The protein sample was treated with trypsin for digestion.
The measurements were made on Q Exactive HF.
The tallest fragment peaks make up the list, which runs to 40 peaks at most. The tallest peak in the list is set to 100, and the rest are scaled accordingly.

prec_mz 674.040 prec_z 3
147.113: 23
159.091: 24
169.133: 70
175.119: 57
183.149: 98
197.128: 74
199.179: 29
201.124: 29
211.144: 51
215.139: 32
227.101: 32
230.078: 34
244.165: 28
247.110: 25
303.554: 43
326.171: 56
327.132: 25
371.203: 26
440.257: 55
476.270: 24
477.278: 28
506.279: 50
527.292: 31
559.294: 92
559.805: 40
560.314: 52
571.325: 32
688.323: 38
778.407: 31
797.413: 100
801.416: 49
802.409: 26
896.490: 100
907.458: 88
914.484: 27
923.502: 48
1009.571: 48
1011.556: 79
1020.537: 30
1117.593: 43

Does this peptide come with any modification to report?
Yes. The peptide carries the following: deamidation on N3.

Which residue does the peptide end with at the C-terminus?
K, lysine.

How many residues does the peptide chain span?
Peptide length = 18 residues.

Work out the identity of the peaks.
147.113 (y1); 244.165 (y2); 326.171 (b6-NH3^2+); 371.203 (b3); 506.279 (y9^2+); 571.325 (b5); 688.323 (y6); 797.413 (b7); 801.416 (y7); 896.490 (b8); 914.484 (y8); 923.502 (y17-H2O^2+); 1009.571 (b9); 1011.556 (y9)

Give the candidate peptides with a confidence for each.
RVN(deam)SLPEVLPILNSNEPK - 0.98

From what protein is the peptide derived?
Integrin alpha-6 (ITGA6, E1BFQ6), residues 635 to 652.

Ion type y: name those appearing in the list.
y1, y2, y6, y7, y8 and y9.